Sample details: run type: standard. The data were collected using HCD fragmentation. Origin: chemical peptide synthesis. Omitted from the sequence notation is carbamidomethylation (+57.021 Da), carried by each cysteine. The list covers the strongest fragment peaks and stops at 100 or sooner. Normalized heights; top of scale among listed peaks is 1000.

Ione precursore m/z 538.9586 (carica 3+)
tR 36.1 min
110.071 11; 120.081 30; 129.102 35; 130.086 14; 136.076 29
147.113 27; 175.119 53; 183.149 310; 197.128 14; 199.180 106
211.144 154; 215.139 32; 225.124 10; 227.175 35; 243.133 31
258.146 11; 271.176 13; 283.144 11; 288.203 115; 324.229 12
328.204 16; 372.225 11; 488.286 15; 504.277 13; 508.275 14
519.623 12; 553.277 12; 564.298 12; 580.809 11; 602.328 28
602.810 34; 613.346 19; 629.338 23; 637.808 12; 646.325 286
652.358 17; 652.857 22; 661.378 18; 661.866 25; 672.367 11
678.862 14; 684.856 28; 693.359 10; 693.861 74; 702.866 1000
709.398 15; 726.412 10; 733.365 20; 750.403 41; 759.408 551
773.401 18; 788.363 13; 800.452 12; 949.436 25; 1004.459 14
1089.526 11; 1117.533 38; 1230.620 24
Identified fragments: {"175.119": "y(1)", "288.203": "y(2)", "488.286": "y(4)", "602.328": "y(5)", "733.365": "y(6)", "949.436": "y(8)", "553.277": "y(9) 2+", "602.810": "y(10) 2+", "646.325": "y(11) 2+", "702.866": "y(12) 2+", "759.408": "y(13) 2+", "211.144": "b(2)", "324.229": "b(3)", "564.298": "b(10) 2+", "271.176": "y(2)-NH3", "637.808": "y(11)-NH3 2+", "693.861": "y(12)-H2O 2+", "750.403": "y(13)-H2O 2+", "183.149": "a(2)", "199.180": "int(LL-CO)", "215.139": "int(EL-CO)", "225.124": "int(EL-H2O)", "227.175": "int(LL)", "243.133": "int(EL)"}
Call: PLLSVRSEMNAELR
Confidence: 0.99
Not ruled out: -
Formula: C68H119N21O22S
Precursor mass error: -1.2 ppm
Matched intensity: 83%
Bonds covered: 11 of 13
Observed mass: 1613.854 Da
Residues whose order the peaks leave open: S7-E8, A11-E12